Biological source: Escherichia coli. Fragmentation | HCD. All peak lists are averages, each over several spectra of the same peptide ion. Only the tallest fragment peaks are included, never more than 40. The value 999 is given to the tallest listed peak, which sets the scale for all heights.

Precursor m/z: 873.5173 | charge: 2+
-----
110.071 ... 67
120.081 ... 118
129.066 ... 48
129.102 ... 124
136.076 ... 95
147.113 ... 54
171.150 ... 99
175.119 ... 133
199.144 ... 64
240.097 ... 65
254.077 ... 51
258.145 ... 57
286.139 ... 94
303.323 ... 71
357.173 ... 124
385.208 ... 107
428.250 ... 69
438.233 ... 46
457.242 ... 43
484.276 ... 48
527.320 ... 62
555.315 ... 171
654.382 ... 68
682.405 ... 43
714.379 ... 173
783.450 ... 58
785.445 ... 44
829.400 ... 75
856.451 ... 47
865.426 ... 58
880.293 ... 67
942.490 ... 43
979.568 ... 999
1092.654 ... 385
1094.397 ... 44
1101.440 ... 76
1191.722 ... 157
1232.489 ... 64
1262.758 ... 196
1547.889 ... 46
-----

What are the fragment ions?
175.119 = y1+ +R; 682.405 = y6+; 783.450 = y7+ +T; 979.568 = y9+ +PV; 1092.654 = y10+ +L; 1191.722 = y11+ +V; 1262.758 = y12+ +A; 1547.889 = y15+ +N(deam)GI; 199.144 = b2+ +VV; 484.276 = b5+ +N(deam)GI; 555.315 = b6+ +A; 654.382 = b7+ +V; 171.150 = a2+; 527.320 = a6+; 258.145 = internal-VTG; 286.139 = internal-N(deam)GI; 357.173 = internal-N(deam)GIA; 385.208 = internal-VN(deam)GI; 110.071 = immonium H

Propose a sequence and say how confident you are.
* VVN(deam)GIAVLPVTGTLVHR (0.99)